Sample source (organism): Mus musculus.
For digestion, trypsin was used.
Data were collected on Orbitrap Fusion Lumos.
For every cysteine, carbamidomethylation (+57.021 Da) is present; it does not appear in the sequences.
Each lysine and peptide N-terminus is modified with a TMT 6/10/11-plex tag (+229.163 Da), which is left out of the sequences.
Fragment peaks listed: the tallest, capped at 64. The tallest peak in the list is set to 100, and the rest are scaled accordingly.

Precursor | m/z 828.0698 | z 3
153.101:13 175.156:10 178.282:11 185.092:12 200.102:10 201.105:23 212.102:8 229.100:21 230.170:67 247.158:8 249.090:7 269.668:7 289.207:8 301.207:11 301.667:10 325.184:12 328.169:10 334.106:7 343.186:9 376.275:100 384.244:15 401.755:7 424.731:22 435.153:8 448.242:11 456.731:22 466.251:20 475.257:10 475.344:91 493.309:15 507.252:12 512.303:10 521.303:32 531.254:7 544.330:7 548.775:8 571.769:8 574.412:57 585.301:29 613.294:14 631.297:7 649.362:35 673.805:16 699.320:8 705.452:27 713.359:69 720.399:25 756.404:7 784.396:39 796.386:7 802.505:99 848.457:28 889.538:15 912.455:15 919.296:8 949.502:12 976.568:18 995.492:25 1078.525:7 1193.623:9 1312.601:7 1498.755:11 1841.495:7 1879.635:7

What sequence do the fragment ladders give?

Given a precursor m/z of 828.0698 and a charge of 3+, the neutral mass equals 2481.188 Da.

y series read C-terminus first; origin at water plus a proton (19.018):
y1 376.275: +357.257 = K(+229.16)
y2 475.344: +99.069 = V
y3 574.412: +99.068 = V
y4 705.452: +131.040 = M
y5 802.505: +97.053 = P
y6 889.538: +87.033 = S
y7 976.568: +87.030 = S
y9 1193.623: +217.055 = a gap that could be C(+57.02) + G
Remaining mass between the last y ion and MH+: 1288.57 = an unassigned stretch

The b ladder begins at 1.007 (a proton) and is read from the N-terminus:
b1 301.207: +300.200 = A with the terminal +229.16
b2 448.242: +147.035 = M(+15.99)
b3 585.301: +137.059 = H
b4 713.359: +128.058 = Q
b5 784.396: +71.037 = A
b6 912.455: +128.059 = Q

b 912.455 plus y 1193.623 differs from the neutral mass plus two protons by 377.12 = an unassigned stretch

What the steps support is AM(ox)HQAQ[gap 377.12][gap 217.055]SSPMVVK; they leave the rest open.

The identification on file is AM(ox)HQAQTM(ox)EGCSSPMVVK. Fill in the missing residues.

- TM(ox)E: calculated 377.126, observed 377.12
- GC(cam): calculated 217.052, observed 217.055
Whole peptide: calculated 2481.189 Da, measured 2481.188.

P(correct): 99%
Explained peaks: 376.28 (y1) | 475.34 (y2) | 574.41 (y3) | 705.45 (y4) | 802.51 (y5) | 401.76 (y5^2) | 889.54 (y6) | 976.57 (y7) | 1193.62 (y9) | 301.21 (b1) | 448.24 (b2) | 585.30 (b3) | 713.36 (b4) | 784.40 (b5) | 912.46 (b6) | 456.73 (b6^2) | 507.25 (b7^2) | 673.81 (b10^2) | 384.24 (b2-64) | 521.30 (b3-64) | 649.36 (b4-64) | 720.40 (b5-64) | 848.46 (b6-64) | 949.50 (b7-64) | 995.49 (b7-18) | 571.77 (b8-18^2) | 756.40 (a5) | 185.09 (int. SP) | 200.10 (int. QA) | 201.11 (int. PM-28) | 229.10 (int. PM) | 249.09 (int. TM(ox)) | 328.17 (int. PMV) | 334.11 (int. M(ox)EG) | 435.15 (int. TM(ox)EG) | 230.17 (whole tag)